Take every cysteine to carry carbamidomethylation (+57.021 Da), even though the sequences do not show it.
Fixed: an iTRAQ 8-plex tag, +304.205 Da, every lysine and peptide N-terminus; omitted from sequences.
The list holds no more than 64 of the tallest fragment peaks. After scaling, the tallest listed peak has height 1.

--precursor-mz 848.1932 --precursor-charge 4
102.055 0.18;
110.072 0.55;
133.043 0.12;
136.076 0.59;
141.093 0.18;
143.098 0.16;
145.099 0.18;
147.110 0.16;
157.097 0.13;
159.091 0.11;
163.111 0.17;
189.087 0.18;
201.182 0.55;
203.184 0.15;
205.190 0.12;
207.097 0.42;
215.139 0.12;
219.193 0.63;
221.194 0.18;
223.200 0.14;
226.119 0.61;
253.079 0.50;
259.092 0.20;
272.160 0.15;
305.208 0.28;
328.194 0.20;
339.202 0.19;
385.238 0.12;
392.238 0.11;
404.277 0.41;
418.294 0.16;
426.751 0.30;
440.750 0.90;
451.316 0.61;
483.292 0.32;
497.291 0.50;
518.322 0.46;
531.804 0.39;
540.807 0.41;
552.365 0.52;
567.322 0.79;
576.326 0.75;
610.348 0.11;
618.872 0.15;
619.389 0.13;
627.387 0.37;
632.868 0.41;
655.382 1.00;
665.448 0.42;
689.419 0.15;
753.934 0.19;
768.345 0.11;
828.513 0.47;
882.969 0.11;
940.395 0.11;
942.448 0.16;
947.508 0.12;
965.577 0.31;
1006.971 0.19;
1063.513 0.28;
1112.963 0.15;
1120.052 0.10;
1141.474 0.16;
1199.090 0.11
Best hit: VNHPQISAILEEEEEECLHYLTK
Chance of being right: 99%
Molecular formula: C135[13C]14H237N37[15N]2O48S
Calculated monoisotopic mass: 3388.7434 Da
Explained intensity: 68%
Bonds covered: 16 of 22
Protein match: Protein SET (C7M84_014680, A0A423SSR6)
Observed mass: 3388.744 Da
Order not shown by the fragments: P4-Q5, E14-L18
Assignments:
| m/z | ion |
|---|---|
| 451.316 | y(1) |
| 552.365 | y(2) |
| 665.448 | y(3) |
| 828.513 | y(4) |
| 965.577 | y(5) |
| 483.292 | y(5)++ |
| 942.448 | y(12)++ |
| 1006.971 | y(13)++ |
| 1063.513 | y(14)++ |
| 1120.052 | y(15)++ |
| 1199.090 | y(17)++ |
| 404.277 | b(1) |
| 518.322 | b(2) |
| 655.382 | b(3) |
| 328.194 | b(3)++ |
| 440.750 | b(5)++ |
| 497.291 | b(6)++ |
| 540.807 | b(7)++ |
| 576.326 | b(8)++ |
| 632.868 | b(9)++ |
| 753.934 | b(11)++ |
| 882.969 | b(13)++ |
| 531.804 | b(7)-H2O++ |
| 567.322 | b(8)-H2O++ |
| 627.387 | a(3) |
| 215.139 | internal-LT |
| 226.119 | internal-PQ |
| 259.092 | internal-EE |
| 272.160 | internal-ISA |
| 339.202 | internal-PQI |
| 102.055 | immonium E |
| 110.072 | immonium H |
| 133.043 | immonium C(cam) |
| 136.076 | immonium Y |

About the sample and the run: Biological source: Penaeus vannamei. Sample details: material: hepatopancreas; treatment: white spot syndrome virus infection; time: 12 h post infection. For digestion, trypsin was used. The measurements were made on Q Exactive HF.